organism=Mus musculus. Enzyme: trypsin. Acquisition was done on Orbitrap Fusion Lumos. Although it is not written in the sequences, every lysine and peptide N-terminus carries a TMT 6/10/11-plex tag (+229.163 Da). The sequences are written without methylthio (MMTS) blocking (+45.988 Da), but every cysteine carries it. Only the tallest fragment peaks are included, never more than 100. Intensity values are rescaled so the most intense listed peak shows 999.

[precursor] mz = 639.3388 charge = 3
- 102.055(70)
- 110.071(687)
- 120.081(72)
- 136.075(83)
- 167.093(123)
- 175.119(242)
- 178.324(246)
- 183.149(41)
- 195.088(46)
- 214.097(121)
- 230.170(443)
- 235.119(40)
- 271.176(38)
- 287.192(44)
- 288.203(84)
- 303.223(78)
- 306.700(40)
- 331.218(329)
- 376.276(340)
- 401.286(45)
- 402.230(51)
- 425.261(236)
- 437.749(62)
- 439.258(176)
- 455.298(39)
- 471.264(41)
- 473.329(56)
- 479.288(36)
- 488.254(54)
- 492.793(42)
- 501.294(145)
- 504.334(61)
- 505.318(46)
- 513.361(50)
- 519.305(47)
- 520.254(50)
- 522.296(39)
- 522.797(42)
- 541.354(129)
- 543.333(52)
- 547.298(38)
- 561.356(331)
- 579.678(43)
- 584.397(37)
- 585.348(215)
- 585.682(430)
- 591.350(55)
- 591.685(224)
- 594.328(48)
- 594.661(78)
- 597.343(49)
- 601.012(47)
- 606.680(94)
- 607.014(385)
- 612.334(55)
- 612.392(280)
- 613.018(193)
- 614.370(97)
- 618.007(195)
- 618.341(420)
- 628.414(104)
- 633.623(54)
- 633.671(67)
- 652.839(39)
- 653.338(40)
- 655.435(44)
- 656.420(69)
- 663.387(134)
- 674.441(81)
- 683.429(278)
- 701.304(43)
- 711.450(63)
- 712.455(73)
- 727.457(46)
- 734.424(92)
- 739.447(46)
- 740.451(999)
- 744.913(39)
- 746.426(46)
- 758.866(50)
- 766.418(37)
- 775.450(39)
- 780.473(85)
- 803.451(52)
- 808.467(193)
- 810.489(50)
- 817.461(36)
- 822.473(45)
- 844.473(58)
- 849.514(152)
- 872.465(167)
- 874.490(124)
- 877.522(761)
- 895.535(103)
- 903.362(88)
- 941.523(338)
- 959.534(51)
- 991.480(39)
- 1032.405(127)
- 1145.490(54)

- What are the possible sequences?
    TPIAAGHPS(ph)M(ox)NLLLR - 99%

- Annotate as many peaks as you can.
  110.071  imm(H)
175.119  y1
230.170  intact tag
271.176  y2-NH3
288.203  y2
303.223  a1
331.218  b1
401.286  y3
439.258  b7^2
471.264  y8-H3PO4^2
488.254  y8-CH4SO^2
513.361  a3
520.254  y8^2
522.296  b9-H3PO4^2
522.797  b9-H3PO4^2+i
541.354  b3
547.298  int(PIAAGH)
584.397  a4
606.680  precursor-H3PO4^3
612.392  b4
618.007  precursor-CH4SO^3
618.341  precursor-CH4SO^3+i
628.414  y5
652.839  b11-H3PO4^2
653.338  b11-H3PO4^2+i
655.435  a5
683.429  b5
711.450  y6-CH4SO
712.455  a6
740.451  b6
775.450  y6
844.473  y7-H3PO4
941.523  y8-H3PO4